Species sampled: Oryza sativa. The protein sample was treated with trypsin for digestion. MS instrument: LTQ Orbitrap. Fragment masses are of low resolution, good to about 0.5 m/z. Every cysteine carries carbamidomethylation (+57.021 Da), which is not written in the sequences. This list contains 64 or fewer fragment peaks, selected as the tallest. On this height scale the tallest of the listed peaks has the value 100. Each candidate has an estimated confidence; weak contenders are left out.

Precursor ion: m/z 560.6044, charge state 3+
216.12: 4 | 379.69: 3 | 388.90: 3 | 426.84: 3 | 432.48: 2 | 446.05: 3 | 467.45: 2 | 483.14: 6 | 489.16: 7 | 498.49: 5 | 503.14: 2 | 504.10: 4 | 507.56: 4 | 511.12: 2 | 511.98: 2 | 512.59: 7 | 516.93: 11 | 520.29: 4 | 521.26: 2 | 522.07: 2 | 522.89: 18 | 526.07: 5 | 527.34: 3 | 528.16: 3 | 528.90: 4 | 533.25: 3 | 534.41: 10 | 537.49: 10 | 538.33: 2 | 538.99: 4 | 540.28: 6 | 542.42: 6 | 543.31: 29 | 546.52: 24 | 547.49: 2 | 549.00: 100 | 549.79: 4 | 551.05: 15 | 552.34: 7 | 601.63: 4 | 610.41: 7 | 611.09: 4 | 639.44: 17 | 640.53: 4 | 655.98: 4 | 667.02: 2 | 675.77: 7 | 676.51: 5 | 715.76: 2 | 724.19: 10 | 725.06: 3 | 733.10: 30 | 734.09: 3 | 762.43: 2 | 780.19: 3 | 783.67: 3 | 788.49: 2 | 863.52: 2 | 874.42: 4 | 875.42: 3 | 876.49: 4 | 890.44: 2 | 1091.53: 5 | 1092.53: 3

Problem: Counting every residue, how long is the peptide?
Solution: Number of residues: 14.

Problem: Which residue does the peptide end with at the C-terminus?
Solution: R, arginine.

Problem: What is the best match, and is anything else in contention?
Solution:
  NTNMKPMSHSTYLR - high

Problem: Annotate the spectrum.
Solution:
552.34: y4
639.44: y5
863.52: y7
432.48: y7^2+
1091.53: y9
546.52: y9^2+
610.41: y10^2+
733.10: y12^2+
522.89: y13^3+
216.12: b2
534.41: y4-18
537.49: y9-18^2+
724.19: y12-18^2+ or y12-17^2+
640.53: y5 M+1
1092.53: y9 M+1

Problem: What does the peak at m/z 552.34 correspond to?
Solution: The peak at m/z 552.34 comes from y4, that is, the last 4 residues (TYLR), charge 1+.

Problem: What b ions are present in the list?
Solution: b2.